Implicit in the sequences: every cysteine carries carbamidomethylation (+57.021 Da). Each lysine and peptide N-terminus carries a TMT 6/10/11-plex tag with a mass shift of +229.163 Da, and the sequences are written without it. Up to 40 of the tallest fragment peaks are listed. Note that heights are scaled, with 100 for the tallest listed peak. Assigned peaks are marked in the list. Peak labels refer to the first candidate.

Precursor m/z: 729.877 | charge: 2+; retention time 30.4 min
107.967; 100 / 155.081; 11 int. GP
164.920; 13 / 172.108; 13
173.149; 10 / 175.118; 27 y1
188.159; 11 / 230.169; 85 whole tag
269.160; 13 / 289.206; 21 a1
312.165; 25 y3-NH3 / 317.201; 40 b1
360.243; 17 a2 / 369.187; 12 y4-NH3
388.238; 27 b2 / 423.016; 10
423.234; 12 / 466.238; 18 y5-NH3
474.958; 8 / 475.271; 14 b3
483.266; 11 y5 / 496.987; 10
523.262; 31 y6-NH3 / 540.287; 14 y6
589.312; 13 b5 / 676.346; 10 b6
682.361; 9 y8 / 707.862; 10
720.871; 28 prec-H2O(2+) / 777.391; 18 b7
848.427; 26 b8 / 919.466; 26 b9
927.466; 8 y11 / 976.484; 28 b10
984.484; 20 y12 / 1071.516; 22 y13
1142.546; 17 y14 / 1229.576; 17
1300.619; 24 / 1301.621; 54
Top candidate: SASGGSTAAGPGPGR
How sure: confident, 99%
Modified residues: only the fixed ones | Monoisotopic mass: 1457.7426 Da | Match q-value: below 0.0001 | Neutral mass: 1457.739 Da | Order not fixed by the main ion series: P11-G14

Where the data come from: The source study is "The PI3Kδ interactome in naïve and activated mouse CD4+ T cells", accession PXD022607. The sample originates from Mus musculus. Recorded for this sample: material: CD4+ T cell blasts; extract: streptavidin affinity purification; mixed: p110δ-AviTag vs control pull-down, unstimulated vs TCR-stimulated. Digestion of the proteins employed trypsin. Spectra were recorded on Q Exactive Plus using HCD fragmentation.